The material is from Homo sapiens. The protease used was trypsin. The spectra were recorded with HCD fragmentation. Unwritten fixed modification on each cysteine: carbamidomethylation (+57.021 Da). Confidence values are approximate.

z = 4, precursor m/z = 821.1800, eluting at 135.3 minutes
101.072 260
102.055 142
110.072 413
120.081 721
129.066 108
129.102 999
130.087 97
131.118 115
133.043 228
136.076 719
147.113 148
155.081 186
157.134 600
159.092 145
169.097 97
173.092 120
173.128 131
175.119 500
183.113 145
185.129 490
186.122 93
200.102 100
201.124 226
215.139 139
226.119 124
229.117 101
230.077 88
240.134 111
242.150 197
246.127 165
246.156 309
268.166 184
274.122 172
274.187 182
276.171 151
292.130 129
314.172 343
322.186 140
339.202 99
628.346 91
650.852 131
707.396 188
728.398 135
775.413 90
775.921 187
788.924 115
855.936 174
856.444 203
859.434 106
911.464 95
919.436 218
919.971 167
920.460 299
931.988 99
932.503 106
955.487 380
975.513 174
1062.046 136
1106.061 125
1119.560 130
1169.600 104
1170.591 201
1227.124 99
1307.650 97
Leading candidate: ALEVFKQQVDNVAQCHIQLAQSLREEAR with an M+1 precursor (fairly confident)
Mods: only the fixed ones
Elemental formula: C140H230N44O45S
Fragment ions:
y_1 175.119
y_2 246.156
y_11++ 650.852
y_12++ 707.396
y_13++ 775.921
y_14++ 855.936
y_15++ 919.971
y_16++ 955.487
y_18++ 1062.046
y_19++ 1119.560
b_2 185.129
b_3 314.172
y_15-NH3++ 911.464
a_2 157.134
immonium Q 101.072
immonium E 102.055
immonium H 110.072
immonium F 120.081
immonium C(cam) 133.043
y_14++ isotope 856.444